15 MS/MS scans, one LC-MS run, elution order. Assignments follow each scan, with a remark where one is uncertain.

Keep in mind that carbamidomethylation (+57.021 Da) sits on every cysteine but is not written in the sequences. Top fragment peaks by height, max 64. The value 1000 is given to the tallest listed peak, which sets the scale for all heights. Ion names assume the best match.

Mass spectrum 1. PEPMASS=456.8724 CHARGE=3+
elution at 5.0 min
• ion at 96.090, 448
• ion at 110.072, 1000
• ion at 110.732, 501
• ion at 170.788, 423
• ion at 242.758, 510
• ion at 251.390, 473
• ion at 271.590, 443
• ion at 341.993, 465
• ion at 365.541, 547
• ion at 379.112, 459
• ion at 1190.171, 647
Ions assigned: none
Ranked matches: unidentified

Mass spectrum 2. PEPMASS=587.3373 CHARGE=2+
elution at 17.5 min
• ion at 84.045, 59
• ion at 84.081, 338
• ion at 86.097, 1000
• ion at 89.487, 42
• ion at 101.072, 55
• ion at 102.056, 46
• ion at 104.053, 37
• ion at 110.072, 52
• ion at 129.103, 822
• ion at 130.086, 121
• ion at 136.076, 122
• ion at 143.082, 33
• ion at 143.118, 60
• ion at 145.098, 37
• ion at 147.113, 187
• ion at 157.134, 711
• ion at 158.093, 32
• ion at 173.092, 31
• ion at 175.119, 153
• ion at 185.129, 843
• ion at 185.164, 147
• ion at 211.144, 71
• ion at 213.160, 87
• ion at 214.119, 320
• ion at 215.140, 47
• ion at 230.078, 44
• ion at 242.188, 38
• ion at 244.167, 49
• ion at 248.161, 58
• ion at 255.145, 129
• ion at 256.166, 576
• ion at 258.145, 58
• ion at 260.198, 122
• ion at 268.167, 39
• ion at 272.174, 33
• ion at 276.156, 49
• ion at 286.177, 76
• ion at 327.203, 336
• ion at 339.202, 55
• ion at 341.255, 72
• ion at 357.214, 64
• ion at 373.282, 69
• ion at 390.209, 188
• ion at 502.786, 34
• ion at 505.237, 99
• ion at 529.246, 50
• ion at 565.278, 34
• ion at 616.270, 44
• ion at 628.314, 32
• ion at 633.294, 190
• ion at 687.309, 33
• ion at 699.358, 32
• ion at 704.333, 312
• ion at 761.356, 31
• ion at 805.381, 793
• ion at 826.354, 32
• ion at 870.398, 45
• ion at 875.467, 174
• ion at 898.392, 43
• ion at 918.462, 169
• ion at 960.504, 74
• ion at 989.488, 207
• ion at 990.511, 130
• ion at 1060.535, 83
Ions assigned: none
Ranked matches: no confident match

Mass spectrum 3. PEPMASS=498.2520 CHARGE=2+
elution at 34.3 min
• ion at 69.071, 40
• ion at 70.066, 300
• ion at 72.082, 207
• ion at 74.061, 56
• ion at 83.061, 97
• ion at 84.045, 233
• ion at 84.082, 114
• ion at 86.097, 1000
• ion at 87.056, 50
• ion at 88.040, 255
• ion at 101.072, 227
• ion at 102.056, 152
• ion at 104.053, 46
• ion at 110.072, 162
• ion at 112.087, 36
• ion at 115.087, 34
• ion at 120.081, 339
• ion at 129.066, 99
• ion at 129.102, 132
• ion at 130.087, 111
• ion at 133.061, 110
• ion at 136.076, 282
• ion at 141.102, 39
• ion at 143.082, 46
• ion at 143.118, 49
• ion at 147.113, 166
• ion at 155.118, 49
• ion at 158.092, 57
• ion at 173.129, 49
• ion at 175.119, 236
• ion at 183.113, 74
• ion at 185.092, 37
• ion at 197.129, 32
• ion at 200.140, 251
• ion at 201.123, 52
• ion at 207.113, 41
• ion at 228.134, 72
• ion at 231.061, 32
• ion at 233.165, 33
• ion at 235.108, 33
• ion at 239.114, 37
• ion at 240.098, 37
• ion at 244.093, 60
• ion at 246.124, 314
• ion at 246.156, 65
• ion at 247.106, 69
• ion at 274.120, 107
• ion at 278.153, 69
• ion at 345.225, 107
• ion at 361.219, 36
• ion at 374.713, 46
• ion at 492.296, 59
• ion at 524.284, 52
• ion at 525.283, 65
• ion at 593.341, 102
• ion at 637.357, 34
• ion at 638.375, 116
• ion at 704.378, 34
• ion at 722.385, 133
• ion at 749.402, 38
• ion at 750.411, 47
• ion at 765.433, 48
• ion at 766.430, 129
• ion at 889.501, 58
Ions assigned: none
Ranked matches: none found

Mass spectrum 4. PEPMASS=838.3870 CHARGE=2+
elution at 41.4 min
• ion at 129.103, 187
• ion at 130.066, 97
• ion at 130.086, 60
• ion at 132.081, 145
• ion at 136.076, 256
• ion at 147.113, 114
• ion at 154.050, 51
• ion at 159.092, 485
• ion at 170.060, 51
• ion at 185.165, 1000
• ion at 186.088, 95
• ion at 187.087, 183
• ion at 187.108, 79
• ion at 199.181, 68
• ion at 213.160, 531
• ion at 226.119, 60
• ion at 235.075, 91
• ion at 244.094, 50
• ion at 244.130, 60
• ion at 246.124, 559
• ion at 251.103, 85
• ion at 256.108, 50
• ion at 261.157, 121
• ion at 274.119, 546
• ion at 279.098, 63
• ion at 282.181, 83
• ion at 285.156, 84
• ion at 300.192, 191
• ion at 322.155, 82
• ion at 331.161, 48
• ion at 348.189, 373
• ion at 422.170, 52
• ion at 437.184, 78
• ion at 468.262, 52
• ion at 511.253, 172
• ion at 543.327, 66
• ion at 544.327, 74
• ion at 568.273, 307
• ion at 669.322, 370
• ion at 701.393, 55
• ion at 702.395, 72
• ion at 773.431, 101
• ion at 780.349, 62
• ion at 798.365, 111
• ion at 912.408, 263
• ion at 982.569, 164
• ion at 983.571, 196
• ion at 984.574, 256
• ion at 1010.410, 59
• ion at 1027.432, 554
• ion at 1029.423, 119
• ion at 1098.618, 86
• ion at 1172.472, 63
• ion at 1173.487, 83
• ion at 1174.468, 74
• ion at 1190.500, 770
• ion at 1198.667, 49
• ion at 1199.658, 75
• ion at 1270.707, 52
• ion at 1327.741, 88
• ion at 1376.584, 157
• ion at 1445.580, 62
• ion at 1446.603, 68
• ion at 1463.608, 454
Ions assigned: none
Ranked matches: unassigned

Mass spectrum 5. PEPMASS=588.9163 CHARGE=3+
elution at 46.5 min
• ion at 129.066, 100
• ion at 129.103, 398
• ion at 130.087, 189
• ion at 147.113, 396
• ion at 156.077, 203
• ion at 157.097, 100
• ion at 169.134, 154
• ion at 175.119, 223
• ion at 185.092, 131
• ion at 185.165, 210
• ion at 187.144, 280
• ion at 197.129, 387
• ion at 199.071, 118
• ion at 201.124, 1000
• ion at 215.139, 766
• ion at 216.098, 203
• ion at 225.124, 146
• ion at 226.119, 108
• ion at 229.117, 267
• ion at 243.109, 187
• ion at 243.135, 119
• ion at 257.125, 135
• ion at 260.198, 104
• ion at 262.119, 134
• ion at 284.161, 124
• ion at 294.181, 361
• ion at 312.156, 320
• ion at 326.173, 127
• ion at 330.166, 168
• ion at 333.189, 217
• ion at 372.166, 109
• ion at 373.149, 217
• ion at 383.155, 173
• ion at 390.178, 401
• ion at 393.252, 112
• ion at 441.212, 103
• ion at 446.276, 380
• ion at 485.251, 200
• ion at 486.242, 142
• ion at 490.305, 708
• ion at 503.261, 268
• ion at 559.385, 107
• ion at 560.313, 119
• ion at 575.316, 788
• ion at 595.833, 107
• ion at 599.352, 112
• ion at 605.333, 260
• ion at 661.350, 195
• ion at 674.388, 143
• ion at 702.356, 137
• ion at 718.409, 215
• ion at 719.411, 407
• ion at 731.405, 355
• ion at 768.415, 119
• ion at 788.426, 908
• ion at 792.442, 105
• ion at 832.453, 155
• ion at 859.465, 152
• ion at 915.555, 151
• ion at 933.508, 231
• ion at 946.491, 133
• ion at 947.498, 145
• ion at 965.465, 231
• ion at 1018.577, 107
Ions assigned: none
Ranked matches: unknown
Some peaks fit a peptide that may have been co-isolated: ELTNIDPVFK, 2+, precursor 588.32. Ions: y1 147.113, b2 243.135, y2 294.181, y3 393.252, y4 490.305, y5 605.333, y6 718.409, y7 832.453, y8 933.508

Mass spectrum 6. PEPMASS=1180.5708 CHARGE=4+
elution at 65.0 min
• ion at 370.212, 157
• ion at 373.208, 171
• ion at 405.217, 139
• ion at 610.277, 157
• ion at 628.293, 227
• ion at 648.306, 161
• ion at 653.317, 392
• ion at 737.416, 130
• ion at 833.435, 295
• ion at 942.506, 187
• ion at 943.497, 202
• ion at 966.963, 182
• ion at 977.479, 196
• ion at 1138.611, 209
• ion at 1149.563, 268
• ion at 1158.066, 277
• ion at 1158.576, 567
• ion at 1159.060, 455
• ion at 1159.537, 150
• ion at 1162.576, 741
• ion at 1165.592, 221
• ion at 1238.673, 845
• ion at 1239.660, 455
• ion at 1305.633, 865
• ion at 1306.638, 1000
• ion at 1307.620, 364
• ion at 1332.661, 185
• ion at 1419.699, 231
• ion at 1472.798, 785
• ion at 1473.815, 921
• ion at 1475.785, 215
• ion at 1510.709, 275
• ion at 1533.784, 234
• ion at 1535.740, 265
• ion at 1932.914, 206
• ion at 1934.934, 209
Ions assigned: none
Ranked matches: unidentified

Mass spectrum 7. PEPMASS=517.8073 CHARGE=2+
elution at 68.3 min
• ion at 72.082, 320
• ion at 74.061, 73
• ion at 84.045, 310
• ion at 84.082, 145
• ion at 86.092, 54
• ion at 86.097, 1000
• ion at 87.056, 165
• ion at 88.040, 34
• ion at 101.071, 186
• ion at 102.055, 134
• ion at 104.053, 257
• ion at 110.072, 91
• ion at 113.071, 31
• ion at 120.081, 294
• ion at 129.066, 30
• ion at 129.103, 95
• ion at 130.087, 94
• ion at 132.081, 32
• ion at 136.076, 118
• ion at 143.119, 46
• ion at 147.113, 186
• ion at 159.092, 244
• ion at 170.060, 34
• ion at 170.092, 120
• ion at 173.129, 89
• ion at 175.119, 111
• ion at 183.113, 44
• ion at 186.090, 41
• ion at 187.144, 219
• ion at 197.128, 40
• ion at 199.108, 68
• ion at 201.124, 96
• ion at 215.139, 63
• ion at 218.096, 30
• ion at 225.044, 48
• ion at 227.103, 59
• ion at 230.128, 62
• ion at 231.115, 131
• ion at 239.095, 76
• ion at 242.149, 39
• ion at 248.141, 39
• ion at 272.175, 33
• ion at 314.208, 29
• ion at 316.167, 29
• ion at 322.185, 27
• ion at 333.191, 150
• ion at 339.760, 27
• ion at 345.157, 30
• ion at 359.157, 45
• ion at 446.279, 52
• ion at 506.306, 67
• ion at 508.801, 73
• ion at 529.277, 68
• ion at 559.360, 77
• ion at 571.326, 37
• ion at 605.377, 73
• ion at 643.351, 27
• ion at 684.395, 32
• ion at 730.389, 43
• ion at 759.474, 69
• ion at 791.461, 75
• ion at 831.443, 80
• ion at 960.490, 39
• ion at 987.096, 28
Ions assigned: {"84.045": "imm. Q-NH3", "84.082": "imm. K-NH3", "86.097": "imm. L/I", "101.071": "a1", "120.081": "imm. F", "129.103": "y1-H2O", "130.087": "y1-NH3", "147.113": "y1", "159.092": "imm. W", "248.141": "a2", "314.208": "int SLL", "316.167": "y2-NH3", "333.191": "y2", "345.157": "b3-H2O", "446.279": "y3", "508.801": "precursor-H2O++", "559.360": "y4", "571.326": "b5-H2O", "684.395": "b6-H2O", "759.474": "y6"}
Ranked matches: {"QFSLLLWK": "fairly high, 85%"}
Precursor mass error: +3.9 ppm
Matched intensity: 48%

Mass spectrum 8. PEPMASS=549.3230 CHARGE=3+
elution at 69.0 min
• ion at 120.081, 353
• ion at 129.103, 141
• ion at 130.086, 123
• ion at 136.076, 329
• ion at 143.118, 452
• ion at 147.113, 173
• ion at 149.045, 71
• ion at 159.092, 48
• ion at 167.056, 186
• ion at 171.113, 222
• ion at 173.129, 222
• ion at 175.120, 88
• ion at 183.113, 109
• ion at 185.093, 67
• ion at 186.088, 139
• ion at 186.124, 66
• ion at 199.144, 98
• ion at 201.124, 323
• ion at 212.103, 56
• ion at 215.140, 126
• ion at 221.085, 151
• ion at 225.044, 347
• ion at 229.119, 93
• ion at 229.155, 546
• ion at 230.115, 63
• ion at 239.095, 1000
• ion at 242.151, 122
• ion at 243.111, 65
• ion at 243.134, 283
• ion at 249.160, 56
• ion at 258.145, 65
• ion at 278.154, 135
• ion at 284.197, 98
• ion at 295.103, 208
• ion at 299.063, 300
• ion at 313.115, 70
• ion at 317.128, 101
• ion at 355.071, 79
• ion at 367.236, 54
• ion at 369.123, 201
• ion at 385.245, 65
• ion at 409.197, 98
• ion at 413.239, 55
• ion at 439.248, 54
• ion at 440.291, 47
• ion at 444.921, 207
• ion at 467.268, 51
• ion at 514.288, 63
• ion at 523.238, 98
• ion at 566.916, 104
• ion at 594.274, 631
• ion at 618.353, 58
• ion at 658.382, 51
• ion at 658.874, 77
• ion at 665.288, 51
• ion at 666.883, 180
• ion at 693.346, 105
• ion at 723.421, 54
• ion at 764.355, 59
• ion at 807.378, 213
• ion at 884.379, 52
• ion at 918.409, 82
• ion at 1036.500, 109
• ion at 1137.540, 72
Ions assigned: none
Ranked matches: no reliable match

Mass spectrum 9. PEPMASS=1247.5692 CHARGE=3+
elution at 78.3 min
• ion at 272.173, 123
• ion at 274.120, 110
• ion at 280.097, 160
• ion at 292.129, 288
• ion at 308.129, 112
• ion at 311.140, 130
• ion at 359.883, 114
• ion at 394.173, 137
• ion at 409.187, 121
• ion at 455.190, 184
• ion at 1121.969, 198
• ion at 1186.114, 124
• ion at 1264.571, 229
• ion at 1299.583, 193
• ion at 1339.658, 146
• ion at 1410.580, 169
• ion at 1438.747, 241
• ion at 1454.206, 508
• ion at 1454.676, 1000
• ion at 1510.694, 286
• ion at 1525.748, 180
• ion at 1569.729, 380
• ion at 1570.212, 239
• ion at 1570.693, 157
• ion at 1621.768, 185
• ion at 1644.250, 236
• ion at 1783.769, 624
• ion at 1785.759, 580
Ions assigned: none
Ranked matches: no confident match

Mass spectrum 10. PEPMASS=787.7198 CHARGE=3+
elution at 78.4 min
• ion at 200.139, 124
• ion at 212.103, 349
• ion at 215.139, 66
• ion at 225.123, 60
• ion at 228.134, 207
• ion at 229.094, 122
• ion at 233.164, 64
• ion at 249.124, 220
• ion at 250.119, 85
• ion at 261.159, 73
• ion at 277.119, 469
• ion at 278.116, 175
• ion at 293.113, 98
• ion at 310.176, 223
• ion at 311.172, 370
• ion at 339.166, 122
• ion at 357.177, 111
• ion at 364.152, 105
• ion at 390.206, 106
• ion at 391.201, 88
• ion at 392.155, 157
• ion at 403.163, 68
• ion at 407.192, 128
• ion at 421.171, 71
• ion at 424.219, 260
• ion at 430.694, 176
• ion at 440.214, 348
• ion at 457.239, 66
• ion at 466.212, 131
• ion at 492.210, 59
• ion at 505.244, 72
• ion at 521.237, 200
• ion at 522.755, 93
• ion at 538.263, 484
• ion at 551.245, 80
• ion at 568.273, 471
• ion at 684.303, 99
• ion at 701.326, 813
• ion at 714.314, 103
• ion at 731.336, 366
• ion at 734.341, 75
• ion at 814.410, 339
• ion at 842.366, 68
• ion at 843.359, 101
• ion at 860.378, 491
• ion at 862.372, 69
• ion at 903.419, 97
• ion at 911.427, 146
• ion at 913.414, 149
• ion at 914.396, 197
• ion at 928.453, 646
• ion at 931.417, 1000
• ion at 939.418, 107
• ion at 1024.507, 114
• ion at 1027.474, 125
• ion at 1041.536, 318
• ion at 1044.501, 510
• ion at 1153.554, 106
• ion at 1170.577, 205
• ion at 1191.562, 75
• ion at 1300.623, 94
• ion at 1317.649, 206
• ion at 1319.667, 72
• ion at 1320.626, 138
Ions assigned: none
Ranked matches: no confident match

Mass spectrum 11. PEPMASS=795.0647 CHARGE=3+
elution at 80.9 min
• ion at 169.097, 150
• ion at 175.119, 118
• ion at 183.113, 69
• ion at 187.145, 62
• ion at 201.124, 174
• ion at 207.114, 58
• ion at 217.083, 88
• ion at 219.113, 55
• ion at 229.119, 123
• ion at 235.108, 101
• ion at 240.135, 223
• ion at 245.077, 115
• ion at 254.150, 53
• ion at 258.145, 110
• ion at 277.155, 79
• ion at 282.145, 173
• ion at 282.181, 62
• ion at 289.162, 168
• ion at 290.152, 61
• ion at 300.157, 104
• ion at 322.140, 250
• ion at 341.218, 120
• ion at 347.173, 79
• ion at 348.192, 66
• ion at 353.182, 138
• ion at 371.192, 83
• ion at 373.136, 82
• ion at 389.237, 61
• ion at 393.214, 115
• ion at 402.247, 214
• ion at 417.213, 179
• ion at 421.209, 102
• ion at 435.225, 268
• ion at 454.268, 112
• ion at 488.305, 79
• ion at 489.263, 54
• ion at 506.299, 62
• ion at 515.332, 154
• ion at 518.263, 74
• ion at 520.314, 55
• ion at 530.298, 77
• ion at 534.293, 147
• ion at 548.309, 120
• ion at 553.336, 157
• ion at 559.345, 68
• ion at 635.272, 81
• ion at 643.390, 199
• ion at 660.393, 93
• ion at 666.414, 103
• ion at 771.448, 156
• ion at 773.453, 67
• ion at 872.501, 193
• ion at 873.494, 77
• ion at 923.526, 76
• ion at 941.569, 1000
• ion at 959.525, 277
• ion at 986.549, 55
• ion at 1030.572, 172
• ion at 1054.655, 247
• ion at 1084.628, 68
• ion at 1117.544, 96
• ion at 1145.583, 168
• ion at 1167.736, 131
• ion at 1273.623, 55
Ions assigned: none
Ranked matches: no confident match
Some peaks fit a peptide that may have been co-isolated: EVAAFAQFGSDLDASTQQLLNR, 3+, precursor 794.40. Ions: y1 175.119, b2 229.119, y2 289.162, b3 300.157, b4 371.192, y3 402.247, y4 515.332, b5 518.263, y5 643.390, y6 771.448, y7 872.501, y8 959.525, y10 1145.583

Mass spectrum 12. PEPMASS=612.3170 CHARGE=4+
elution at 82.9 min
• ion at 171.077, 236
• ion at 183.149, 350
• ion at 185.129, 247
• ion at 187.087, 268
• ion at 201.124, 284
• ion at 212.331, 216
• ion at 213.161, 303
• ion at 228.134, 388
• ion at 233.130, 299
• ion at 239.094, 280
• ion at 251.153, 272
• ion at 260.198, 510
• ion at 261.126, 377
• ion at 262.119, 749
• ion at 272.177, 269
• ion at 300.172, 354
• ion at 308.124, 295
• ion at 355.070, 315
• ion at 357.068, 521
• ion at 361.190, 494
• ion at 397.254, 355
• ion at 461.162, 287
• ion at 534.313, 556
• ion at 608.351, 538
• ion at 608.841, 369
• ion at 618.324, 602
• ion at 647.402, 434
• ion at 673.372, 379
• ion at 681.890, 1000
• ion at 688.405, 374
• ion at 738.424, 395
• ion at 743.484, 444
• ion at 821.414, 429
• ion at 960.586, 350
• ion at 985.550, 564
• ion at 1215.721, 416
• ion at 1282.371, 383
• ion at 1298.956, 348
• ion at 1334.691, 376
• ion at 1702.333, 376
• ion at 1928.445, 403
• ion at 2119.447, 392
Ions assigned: none
Ranked matches: unassigned

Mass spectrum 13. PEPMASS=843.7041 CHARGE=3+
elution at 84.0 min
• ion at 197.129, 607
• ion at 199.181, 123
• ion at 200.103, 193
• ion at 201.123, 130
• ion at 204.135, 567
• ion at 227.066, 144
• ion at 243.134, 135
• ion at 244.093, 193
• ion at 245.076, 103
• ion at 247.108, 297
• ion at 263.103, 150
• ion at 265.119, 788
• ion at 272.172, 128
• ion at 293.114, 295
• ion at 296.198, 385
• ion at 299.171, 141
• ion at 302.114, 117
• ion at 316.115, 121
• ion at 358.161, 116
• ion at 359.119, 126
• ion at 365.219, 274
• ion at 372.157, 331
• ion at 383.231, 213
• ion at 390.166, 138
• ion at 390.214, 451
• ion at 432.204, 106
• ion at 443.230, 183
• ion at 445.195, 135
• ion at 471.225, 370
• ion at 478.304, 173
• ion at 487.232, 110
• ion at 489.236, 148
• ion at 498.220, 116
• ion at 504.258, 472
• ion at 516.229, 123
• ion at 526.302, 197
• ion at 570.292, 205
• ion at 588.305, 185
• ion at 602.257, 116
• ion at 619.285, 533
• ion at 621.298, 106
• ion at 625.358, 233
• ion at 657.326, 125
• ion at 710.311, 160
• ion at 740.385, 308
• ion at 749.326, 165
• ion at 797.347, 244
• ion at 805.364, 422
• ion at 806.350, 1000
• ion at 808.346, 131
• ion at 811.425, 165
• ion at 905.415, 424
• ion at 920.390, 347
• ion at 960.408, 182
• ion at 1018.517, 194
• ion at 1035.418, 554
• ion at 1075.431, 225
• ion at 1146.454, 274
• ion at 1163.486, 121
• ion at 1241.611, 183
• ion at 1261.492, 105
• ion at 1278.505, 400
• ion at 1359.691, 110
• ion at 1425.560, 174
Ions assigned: none
Ranked matches: not identified
Some peaks fit a peptide that may have been co-isolated: EYPVVSIEDAFDQDDWDNWGK, 3+, precursor 843.37. Ions: y2 204.135, b2 293.114, b3 390.166, y3 390.214, b4 489.236, y4 504.258, b5 588.305, y5 619.285, y6 805.364, y7 920.390, y8 1035.418, y10 1278.505

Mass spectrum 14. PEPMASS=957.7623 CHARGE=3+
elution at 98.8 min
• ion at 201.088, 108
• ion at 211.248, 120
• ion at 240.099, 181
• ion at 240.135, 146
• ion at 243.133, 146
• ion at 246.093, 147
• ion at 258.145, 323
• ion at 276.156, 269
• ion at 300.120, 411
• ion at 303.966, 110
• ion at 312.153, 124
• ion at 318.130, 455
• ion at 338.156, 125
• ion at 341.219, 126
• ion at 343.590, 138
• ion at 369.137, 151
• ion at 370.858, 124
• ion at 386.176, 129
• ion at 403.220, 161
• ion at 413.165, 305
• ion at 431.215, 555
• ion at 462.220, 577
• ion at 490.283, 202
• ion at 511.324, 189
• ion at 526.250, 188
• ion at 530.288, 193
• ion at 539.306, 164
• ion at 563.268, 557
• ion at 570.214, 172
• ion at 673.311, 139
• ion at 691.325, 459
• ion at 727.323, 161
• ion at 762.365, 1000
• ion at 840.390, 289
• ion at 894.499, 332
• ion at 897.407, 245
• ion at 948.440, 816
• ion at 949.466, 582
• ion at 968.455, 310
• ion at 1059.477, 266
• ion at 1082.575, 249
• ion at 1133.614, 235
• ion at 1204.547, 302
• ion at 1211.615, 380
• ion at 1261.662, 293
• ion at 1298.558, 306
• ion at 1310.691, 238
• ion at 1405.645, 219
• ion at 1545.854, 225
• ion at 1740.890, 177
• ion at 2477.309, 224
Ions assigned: none
Ranked matches: no reliable match

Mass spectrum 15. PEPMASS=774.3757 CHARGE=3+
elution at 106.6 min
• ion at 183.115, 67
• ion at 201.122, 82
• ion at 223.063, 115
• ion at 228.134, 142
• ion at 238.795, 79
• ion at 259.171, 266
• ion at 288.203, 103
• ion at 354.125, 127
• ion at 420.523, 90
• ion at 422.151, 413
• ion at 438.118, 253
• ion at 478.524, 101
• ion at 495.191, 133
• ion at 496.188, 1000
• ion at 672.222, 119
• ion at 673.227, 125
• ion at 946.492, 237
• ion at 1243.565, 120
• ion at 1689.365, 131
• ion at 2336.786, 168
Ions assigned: none
Ranked matches: no confident match

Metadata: Apparently 1 µg total protein injected on a Q Exactive with a 12 cm column at room temperature; acetic acid may have been used in extraction. Proteolysis: trypsin. Peptides were fragmented with HCD.